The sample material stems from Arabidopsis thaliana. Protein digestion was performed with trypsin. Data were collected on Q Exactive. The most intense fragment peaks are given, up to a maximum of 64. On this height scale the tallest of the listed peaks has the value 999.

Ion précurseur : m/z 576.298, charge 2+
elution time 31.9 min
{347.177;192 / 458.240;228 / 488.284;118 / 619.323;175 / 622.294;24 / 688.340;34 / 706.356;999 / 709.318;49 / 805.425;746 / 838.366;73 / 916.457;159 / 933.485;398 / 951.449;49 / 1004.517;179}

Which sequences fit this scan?
1. FAQVSMELAR - very high

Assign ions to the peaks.
y4 488.284, y5 619.323, y6 706.356, y7 805.425, y8 933.485, y9 1004.517, y6-H2O 688.340, y8-NH3 916.457, y8-H2O 2+ 458.240

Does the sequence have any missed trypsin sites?
No.

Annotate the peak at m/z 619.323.
Peak m/z 619.323 -> y5: the last 5 residues (MELAR), charge 1+.

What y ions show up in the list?
y4, y5, y6, y7, y8 and y9.

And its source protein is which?
Copper chaperone for superoxide dismutase, chloroplastic/cytosolic (CCS, Q9LD47), residues 179 to 188; number of other genes with the same peptide: 4.